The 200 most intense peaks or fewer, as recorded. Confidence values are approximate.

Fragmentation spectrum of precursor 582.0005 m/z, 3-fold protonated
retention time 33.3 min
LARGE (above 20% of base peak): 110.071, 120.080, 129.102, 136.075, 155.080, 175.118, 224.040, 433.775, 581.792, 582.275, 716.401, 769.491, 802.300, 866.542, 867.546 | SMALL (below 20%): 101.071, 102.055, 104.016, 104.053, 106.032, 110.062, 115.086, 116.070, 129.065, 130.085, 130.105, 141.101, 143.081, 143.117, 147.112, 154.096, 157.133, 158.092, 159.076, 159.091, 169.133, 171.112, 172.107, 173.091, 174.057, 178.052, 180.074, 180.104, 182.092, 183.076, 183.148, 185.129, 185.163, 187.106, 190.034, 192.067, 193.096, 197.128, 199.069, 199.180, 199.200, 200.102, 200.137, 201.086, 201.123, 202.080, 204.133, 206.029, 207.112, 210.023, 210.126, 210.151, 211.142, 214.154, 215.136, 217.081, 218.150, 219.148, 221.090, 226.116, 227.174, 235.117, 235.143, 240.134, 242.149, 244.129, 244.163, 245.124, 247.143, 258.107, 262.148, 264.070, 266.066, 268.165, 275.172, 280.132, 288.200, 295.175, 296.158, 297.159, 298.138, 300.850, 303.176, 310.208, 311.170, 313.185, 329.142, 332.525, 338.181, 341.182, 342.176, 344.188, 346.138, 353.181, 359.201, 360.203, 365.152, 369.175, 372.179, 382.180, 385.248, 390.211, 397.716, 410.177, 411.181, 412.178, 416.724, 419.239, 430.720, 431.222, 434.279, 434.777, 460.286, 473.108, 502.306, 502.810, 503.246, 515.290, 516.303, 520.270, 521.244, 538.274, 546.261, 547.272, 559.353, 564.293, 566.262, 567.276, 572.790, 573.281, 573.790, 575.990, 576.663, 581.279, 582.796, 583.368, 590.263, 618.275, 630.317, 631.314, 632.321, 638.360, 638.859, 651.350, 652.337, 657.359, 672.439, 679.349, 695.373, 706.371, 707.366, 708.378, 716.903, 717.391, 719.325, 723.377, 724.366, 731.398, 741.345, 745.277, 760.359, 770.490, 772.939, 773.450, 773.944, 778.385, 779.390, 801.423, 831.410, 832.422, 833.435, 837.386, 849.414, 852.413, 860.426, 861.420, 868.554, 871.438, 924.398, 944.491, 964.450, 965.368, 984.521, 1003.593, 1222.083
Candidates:
#1 QAIGVSNAHPPLVVVSR (confidence 99%)
Modified residues: none; Molecular formula: C77H130N24O22; Theoretical neutral mass: 1742.9792 Da; Intensity explained: 40%; Backbone bonds with an ion: 11 of 16; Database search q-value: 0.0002; Precursor neutral mass: 1742.980 Da
Annotation: 175.12 y1+ +R, 262.15 y2+ +S, 460.29 y4+ +VV, 559.35 y5+ +V, 672.44 y6+ +L, 769.49 y7+ +P, 385.25 y7++, 866.54 y8+ +P, 433.78 y8++, 1003.59 y9+ +H, 502.31 y9++, 638.36 y12++ +SNA, 716.40 y14++ +GV, 772.94 y15++ +I, 200.10 b2+ +QA, 313.19 b3+ +I, 158.09 y1-NH3+, 245.12 y2-NH3+, 344.19 y3-NH3+, 182.09 b2-H2O+, 183.08 b2-NH3+, 295.18 b3-H2O+, 296.16 b3-NH3+, 353.18 b4-NH3+, 652.34 b7-H2O+, 723.38 b8-H2O+, 724.37 b8-NH3+, 860.43 b9-H2O+, 430.72 b9-H2O++, 101.07 a1+, 172.11 a2+, 575.99 parent-H2O+++, 143.12 int IG-CO, 157.13 int AI-CO, 171.11 int IG, 183.15 int PL-CO, 185.13 int AI, 187.11 int VS, 202.08 int SN, 211.14 int PL, 226.12 int GVS-H2O, 235.12 int HP, 242.15 int AIG, 244.13 int GVS, 410.18 int SNAH, 110.07 H immonium, 297.16 b3-NH3+ isotope, 411.18 int SNAH isotope, 431.22 b9-H2O++ isotope, 434.28 y8++ isotope, 434.78 y8++ 2nd isotope, 502.81 y9++ isotope, 638.86 y12++ isotope, 716.90 y14++ isotope, 770.49 y7+ isotope, 867.55 y8+ isotope, 868.55 y8+ 2nd isotope

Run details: Enzymatic digestion was performed using trypsin. Instrument for these spectra: Q Exactive HF.